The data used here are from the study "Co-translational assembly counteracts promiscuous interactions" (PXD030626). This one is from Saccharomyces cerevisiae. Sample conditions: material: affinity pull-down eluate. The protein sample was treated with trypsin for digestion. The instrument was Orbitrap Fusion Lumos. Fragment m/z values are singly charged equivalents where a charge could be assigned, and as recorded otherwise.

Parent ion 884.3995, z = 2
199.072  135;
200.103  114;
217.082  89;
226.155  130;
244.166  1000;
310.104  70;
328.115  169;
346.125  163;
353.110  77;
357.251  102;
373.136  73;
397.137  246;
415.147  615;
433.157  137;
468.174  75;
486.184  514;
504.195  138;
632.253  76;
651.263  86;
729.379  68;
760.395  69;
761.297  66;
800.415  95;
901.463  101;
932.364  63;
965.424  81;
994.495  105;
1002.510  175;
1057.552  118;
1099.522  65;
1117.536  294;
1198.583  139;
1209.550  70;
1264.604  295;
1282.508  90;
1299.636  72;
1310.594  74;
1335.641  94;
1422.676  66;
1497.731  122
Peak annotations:
244.166: y2 +PK
357.251: y3 +I
729.379: y6 +NEE
800.415: y7 +A
901.463: y8 +T
1002.510: y9 +T
1117.536: y10 +D
1264.604: y11 +F
1335.641: y12 +A
1422.676: y13 +S
217.082: b2 +(fo)-TS
346.125: b3 +E
433.157: b4 +S
504.195: b5 +A
651.263: b6 +F
1282.508: b12
226.155: y2-18
1099.522: y10-18
199.072: b2-18
328.115: b3-18
415.147: b4-18
486.184: b5-18
373.136: int. NEE
Candidate: (fo)-TSESAFDTTANEEIPK
Posterior probability: 90%
Elemental formula: C74H114N18O32 | Mass error: -0.1 ppm | Explained intensity: 74% | Bond coverage: 12 of 15 | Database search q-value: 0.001 | Organism: Saccharomyces cerevisiae | Observed mass: 1766.784 Da | Order not fixed by the main ion series: T1-S2, N11-E12, P15-K16